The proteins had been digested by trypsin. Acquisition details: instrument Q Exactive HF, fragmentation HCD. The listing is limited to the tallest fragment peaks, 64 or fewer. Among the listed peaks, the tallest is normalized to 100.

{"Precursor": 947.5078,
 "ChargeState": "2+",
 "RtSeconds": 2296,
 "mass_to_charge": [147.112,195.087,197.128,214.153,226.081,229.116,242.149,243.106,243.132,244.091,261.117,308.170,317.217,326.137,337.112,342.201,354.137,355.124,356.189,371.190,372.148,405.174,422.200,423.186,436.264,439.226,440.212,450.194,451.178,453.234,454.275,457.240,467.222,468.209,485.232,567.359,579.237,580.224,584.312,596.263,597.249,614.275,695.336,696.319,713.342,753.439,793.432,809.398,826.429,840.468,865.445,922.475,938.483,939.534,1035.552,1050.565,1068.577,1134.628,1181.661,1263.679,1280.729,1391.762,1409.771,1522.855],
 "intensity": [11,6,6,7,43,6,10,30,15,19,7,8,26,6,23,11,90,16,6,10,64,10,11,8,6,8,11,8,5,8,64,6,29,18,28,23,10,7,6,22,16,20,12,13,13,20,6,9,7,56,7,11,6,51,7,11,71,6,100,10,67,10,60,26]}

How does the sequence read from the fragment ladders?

Precursor at m/z 947.5078 and 2+, hence neutral mass 1893.001 Da.

From the C-terminus, the y series, with water plus one proton (19.018) as its origin:
y1 147.112: +128.094 = K
y3 317.217: +170.105 = tentatively A + V, or G + L/I, order unknown
y4 454.275: +137.058 = H
y5 567.359: +113.084 = L/I
y6 753.439: +186.080 = W
y7 840.468: +87.029 = S
y8 939.534: +99.066 = V
y9 1068.577: +129.043 = E
y10 1181.661: +113.084 = L/I
y11 1280.729: +99.068 = V
y12 1409.771: +129.042 = E
y13 1522.855: +113.084 = L/I
Final y -> MH+: 371.15 = an unread stretch

Beginning at a proton (1.007), read the b ions from the N-terminus:
b2 244.091: +243.084 = tentatively D + Q, or E + N, or G + W, order unknown
b3 372.148: +128.057 = Q
b4 485.232: +113.084 = L/I
b5 614.275: +129.043 = E
b6 713.342: +99.067 = V
b7 826.429: +113.087 = L/I

Putting the steps together: (243.084 Da)QLEVLEVSWLH(170.105 Da)K. This is not a full sequence. I and L are not distinguished.

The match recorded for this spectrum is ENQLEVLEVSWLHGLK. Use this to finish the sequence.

Gap 243.084 -> EN (243.086)
Gap 170.105 -> GL (170.106)
Calculated mass 1893.000 Da; observed 1893.001 Da.

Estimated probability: 0.99
Assignments: 147.112 [y1] | 195.087 [HG internal] | 214.153 [QL-CO internal] | 226.081 [b2-H2O] | 229.116 [EV internal] | 242.149 [QL internal] | 243.106 [NQ internal] | 243.132 [LE internal] | 244.091 [b2] | 308.170 [LHG internal] | 317.217 [y3] | 342.201 [LEV internal] | 354.137 [b3-H2O] | 355.124 [b3-NH3] | 356.189 [NQL internal] | 371.190 [QLE internal] | 372.148 [b3] | 436.264 [y4-H2O] | 454.275 [y4] | 457.240 [a4] | 467.222 [b4-H2O] | 468.209 [b4-NH3] | 485.232 [b4] | 567.359 [y5] | 596.263 [b5-H2O] | 597.249 [b5-NH3] | 614.275 [b5] | 695.336 [b6-H2O] | 696.319 [b6-NH3] | 713.342 [b6] | 753.439 [y6] | 809.398 [b7-NH3] | 826.429 [b7] | 840.468 [y7] | 865.445 [b15-H2O^2+] | 939.534 [y8] | 1050.565 [y9-H2O] | 1068.577 [y9] | 1181.661 [y10] | 1280.729 [y11] | 1391.762 [y12-H2O] | 1409.771 [y12] | 1522.855 [y13]